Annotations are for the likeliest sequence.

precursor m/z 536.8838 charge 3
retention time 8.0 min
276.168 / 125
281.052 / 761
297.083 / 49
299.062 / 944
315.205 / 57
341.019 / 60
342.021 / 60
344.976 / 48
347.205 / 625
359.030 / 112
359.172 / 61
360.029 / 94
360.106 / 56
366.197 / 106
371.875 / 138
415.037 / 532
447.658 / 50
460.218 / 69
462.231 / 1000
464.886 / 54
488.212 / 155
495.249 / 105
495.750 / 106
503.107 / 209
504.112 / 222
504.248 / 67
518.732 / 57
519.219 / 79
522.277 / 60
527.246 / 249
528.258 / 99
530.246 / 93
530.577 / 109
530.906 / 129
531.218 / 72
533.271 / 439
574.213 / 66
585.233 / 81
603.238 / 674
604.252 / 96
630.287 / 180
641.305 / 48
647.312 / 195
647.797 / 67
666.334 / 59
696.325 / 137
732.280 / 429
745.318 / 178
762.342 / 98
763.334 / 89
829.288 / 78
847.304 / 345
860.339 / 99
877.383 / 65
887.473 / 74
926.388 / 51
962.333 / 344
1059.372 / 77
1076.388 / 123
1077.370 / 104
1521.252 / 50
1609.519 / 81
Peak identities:
276.168 y2 +TR
347.205 y3 +A
462.231 y4 +D
533.271 y5 +A
647.312 y6 +N
762.342 y7 +D
359.172 b3 +SRD
488.212 b4 +E
603.238 b5 +D
732.280 b6 +E
847.304 b7 +D
962.333 b8 +D
1076.388 b9 +N
574.213 b10^2 +A
630.287 y6-17
745.318 y7-17
860.339 y8-17
585.233 b5-18
829.288 b7-18
460.218 a4
360.106 DED internal
Potential peptides:
* SRDEDEDDNADATR (99%)
Formula: C59H93N21O32 | Intensity explained: 49% | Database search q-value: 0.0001 | Neutral mass: 1607.630 Da | Order not fixed by the main ion series: S1-D3, T13-R14

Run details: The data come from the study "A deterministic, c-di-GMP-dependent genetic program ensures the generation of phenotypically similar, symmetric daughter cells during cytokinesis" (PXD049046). Source organism: Myxococcus xanthus. Conditions of this sample: material: cells; treatment: biotin 100 µM and cephalexin 35 µg/ml; time: 4 h; medium: 1% CTT liquid medium; extract: streptavidin enrichment of biotinylated proteins, on-bead tryptic digest. Enzyme: trypsin. Data were collected with HCD fragmentation on Orbitrap Exploris 480.